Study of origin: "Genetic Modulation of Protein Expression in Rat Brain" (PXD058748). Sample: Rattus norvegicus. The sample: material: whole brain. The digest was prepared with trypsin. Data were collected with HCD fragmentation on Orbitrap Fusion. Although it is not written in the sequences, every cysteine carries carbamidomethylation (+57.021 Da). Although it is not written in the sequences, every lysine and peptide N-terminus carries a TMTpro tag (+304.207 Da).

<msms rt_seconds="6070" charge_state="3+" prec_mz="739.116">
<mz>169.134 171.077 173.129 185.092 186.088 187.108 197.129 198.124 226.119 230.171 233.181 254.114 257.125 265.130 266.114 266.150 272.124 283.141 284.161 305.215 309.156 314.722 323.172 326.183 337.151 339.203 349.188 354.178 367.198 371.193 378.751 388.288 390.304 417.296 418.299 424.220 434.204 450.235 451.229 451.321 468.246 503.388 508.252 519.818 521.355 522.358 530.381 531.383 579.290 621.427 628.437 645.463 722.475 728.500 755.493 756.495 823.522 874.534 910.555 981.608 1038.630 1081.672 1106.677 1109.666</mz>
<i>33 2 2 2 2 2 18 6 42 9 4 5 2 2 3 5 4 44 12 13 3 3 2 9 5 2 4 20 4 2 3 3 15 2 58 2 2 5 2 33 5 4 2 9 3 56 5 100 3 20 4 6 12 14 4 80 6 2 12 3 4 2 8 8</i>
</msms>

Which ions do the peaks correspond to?
y1 +K 451.321; y2 +A 522.358; y3 +V 621.427; y4 +T 722.475; y5 +T 823.522; y6 +S 910.555; y8 +PV 1106.677; b1 +I 418.299; b2 +L 531.383; b3 +P 628.437; b4 +Q 756.495; b6 +PQ 981.608; b7 +G 1038.630; b8 +A 1109.666; a1 390.304; a2 503.388; a4 728.500; a8 1081.672; int PV-CO 169.134; int QG 186.088; int VS 187.108; int PV 197.129; int PQ-CO 198.124; int PQ 226.119; int QGA 257.125; int PVS-H2O 266.150; int PQG 283.141; int PVS 284.161; int PQP 323.172; int LPQ 339.203; int QPQ 354.178; int PQPQ 451.229; int PQPQG 508.252; int PQPQGA 579.290; intact tag 305.215

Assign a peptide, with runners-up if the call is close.
ILPQPQGAPVSTTVAK (0.99)

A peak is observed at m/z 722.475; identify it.
Ion: y4. m/z: 722.475. Corresponds to the last 4 residues (TVAK), charge 1+.

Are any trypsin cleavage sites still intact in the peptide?
It has none.